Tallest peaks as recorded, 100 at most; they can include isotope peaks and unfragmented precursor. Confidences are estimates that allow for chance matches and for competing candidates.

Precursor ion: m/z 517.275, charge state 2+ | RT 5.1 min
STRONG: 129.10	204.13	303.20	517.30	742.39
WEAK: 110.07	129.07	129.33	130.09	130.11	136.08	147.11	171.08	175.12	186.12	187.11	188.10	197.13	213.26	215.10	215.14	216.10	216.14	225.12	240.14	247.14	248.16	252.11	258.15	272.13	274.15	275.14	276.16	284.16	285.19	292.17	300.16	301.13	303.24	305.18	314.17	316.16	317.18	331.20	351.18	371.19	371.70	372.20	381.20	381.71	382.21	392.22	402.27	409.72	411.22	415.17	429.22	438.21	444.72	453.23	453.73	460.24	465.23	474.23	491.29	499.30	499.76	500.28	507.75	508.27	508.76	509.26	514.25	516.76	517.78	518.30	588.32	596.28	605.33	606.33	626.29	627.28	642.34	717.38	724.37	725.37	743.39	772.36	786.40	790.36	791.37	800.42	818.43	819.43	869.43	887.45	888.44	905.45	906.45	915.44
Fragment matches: 147.11 [y1 +K]; 248.16 [y2 +T]; 305.18 [y3 +G]; 392.22 [y4 +S]; 605.33 [y6 +NV]; 742.39 [y7 +H]; 371.70 [y7^2]; 905.45 [y8 +Y]; 453.23 [y8^2]; 292.17 [b2 +KY]; 429.22 [b3 +H]; 642.34 [b5 +NV]; 786.40 [b7 +SG]; 887.45 [b8 +T]; 129.10 [y1-H2O]; 130.09 [y1-NH3]; 724.37 [y7-H2O]; 274.15 [b2-H2O]; 275.14 [b2-NH3]; 411.22 [b3-H2O]; 869.43 [b8-H2O]; 508.27 [p-H2O^2]; 508.76 [p-NH3^2]; 351.18 [internal HNV]; 415.17 [internal YHN]; 438.21 [internal HNVS]; 514.25 [internal YHNV]; 110.07 [imm. H]; 136.08 [imm. Y]; 130.11 [y1-H2O iso1]; 372.20 [y7^2 iso1]; 453.73 [y8^2 iso1]; 509.26 [p-NH3^2 iso1]; 606.33 [y6 iso1]; 743.39 [y7 iso1]; 906.45 [y8 iso1]
Interpretation: KYHNVSGTK - near certain, 99%
Elemental formula: C45H72N14O14
Protein: Heterogeneous nuclear ribonucleoprotein A/B (hnrnpaba, Q6NYU8)
Location: 214-222
Stretches of unproven order: N4-V5

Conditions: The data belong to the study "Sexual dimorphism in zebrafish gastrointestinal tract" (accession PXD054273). Sampled organism(s): Danio rerio. Digestion was done with trypsin. Instrument = Q Exactive HF; fragmentation = HCD.